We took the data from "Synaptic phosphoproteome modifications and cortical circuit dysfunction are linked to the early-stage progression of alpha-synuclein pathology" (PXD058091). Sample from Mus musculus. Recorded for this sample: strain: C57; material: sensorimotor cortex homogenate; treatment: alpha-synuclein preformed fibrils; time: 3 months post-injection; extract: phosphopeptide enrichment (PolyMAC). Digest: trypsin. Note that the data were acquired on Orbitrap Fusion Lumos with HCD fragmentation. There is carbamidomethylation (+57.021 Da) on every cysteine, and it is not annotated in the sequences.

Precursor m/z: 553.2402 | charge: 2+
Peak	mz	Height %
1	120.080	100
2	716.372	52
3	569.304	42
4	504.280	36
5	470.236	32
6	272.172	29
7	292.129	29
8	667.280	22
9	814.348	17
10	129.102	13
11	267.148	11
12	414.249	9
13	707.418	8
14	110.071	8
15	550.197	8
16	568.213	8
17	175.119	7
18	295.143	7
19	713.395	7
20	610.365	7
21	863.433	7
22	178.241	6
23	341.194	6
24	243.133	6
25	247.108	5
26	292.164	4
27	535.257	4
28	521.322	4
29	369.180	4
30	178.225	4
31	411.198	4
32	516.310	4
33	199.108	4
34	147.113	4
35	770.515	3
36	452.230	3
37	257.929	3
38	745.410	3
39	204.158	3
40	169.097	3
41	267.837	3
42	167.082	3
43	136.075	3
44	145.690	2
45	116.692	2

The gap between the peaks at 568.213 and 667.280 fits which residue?
The peaks are 99.067 apart, matching valine (V) with residue mass 99.068.

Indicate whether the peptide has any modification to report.
Yes. What should be reported: phosphorylation on S7.

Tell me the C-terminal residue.
The residue is arginine (R).

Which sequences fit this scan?
SGFFVES(+79.97)PR
Est. probability: 99%

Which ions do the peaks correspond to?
[(175.119, "y1 +R"), (272.172, "y2 +P"), (568.213, "y4 +ES(+79.97)"), (667.280, "y5 +V"), (814.348, "y6 +F"), (292.129, "b3 +SGF"), (341.194, "y3-H3PO4"), (470.236, "y4-H3PO4"), (550.197, "y4-H2O"), (569.304, "y5-H3PO4"), (716.372, "y6-H3PO4"), (863.433, "y7-H3PO4"), (267.148, "internal-FF-CO"), (295.143, "internal-FF"), (120.080, "imm F")]

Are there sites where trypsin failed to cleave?
None present.

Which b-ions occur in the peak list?
b3.